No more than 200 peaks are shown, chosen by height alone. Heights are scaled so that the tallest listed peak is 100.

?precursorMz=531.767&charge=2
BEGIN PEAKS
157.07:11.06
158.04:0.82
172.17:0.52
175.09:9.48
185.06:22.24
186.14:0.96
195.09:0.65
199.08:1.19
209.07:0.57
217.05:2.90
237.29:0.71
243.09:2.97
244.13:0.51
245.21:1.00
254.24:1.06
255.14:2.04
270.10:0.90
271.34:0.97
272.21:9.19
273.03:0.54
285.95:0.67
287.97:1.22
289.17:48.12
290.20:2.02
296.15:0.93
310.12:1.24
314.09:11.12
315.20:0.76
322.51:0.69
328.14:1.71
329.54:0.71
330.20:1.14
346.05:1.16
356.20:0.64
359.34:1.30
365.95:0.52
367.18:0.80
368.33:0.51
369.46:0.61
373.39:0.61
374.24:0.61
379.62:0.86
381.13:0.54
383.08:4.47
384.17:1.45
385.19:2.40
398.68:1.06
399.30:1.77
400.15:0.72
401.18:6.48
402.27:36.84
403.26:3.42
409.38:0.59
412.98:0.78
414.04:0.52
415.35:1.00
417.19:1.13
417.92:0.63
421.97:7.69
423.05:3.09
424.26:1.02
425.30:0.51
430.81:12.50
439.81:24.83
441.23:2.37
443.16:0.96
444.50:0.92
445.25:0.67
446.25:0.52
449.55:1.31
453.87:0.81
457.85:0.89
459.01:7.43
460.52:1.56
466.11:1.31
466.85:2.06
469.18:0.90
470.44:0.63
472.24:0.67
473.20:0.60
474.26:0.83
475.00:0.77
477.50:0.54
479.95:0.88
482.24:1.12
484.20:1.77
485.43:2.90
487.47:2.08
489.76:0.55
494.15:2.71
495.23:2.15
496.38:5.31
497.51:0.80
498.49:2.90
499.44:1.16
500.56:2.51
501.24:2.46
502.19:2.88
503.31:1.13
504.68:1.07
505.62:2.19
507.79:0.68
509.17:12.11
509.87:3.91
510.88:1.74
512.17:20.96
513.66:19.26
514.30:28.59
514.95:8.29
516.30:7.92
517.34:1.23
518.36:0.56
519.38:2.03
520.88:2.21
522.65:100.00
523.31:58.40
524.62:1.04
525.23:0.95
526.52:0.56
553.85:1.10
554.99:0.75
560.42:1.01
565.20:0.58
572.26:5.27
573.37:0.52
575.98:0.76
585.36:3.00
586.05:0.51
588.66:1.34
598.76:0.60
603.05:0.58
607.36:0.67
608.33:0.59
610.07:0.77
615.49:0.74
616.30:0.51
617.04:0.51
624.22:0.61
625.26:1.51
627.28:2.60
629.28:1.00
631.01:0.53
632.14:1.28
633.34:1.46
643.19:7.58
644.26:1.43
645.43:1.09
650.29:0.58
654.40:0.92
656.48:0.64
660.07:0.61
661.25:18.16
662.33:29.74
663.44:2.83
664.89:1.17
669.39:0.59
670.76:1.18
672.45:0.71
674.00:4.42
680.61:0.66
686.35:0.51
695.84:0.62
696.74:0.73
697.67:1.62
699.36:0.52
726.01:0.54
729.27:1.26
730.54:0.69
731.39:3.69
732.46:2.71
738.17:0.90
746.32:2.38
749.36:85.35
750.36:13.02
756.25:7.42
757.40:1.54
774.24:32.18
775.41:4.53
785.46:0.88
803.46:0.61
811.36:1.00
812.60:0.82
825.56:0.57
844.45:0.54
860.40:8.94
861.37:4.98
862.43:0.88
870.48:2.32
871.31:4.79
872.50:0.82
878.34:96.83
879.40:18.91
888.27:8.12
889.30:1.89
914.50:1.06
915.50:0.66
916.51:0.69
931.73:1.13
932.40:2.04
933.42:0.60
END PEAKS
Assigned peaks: 175.09 y1 +R | 289.17 y2 +N | 402.27 y3 +L | 662.33 y5 +EM | 749.36 y6 +S | 878.34 y7 +E | 439.81 y7²⁺ | 185.06 b2 +AL | 314.09 b3 +E | 401.18 b4 +S | 661.25 b6 +EM | 774.24 b7 +L | 888.27 b8 +N | 385.19 y3-NH3 | 516.30 y4-NH3 | 731.39 y6-H2O | 430.81 y7-H2O²⁺ | 383.08 b4-H2O | 512.17 b5-H2O | 643.19 b6-H2O | 756.25 b7-H2O | 871.31 b8-NH3 | 502.19 a5 | 746.32 a7 | 157.07 a2 or y1-H2O | 860.40 y7-H2O or a8 | 522.65 precursor-H2O²⁺ | 384.17 b4-H2O 13C | 403.26 y3 13C | 517.34 y4-NH3 13C | 644.26 b6-H2O 13C | 663.44 y5 13C | 750.36 y6 13C | 757.40 b7-H2O 13C | 775.41 b7 13C | 872.50 b8-NH3 13C | 879.40 y7 13C | 889.30 b8 13C
Hits: {"ALESEMLNR": 0.99}
Mods: none | Formula: C43H75N13O16S | Theoretical neutral mass: 1061.5175 Da | Matched intensity: 67% | Bonds covered: 6 of 8

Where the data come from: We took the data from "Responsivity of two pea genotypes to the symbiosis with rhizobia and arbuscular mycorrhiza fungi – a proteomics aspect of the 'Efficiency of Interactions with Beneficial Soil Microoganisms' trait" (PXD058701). The specimen is from Lathyrus oleraceus. The study compares root proteome responses of a highly symbiotically responsive pea genotype (k-8274) and a low-responsive genotype (k-3358) grown in non-sterile soil. Plants were left uninoculated, given mineral nitrogen, inoculated with rhizobia, or co-inoculated with rhizobia and arbuscular mycorrhizal fungi, and roots were harvested after four weeks. This deposit holds only a subset of runs (control and rhizobia plus AMF). Roots ground frozen, phenol extraction with methanol/ammonium acetate precipitation, TCEP/iodoacetamide, trypsin digestion, C18 stage-tip cleanup; label-free nanoLC (PepMap C18) DDA on LTQ-Orbitrap XL. Proteins were subjected to digestion with trypsin. Note that fragmentation was by CID. Fragment masses are of low resolution, good to about 0.5 m/z.